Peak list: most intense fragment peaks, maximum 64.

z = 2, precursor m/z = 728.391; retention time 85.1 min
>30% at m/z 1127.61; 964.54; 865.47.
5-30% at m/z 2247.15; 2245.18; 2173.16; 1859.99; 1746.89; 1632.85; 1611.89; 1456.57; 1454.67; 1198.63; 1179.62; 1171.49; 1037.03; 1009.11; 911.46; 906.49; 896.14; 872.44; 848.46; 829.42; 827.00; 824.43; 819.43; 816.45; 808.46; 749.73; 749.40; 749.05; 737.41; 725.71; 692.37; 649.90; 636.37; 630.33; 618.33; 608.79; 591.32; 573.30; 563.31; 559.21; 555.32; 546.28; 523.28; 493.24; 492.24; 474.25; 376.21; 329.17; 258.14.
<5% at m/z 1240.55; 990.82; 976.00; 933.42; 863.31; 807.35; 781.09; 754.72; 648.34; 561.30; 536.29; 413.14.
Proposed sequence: GTVAYVGATLFATGK
Confidence: 99%
PTMs: none
Molecular formula: C67H106N16O20
Monoisotopic mass: 1454.7769 Da
Backbone bonds with an ion: 8 of 14
Taxon: Homo sapiens
Neutral mass: 1454.767 Da
Residues the ladder does not order: G1-V3, F11-K15
Peak identities: 865.47: y_9 | 964.54: y_10 | 1127.61: y_11 | 737.41: y_7 | 492.24: b_5 | 1198.63: y_12 | 808.46: y_8 | 636.37: y_6 | 573.30: b_6-H2O | 591.32: b_6 | 848.46: y_9-NH3 | 258.14: b_3 | 523.28: y_5 | 630.33: b_7-H2O | 648.34: b_7
Probably co-isolated: LLEAQIATGGVIDPVHSHRVPVDVAYR/4 at m/z 728.90, with 555.32: b_5 | 819.43: y_7 | 1746.89: y_15 | 1859.99: y_16 | 2245.18: y_21

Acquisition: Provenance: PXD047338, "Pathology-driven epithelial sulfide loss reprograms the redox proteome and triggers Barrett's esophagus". This sample is of Homo sapiens origin. Sample conditions: material: esophageal biopsy. Protease: trypsin. Run on timsTOF Pro 2.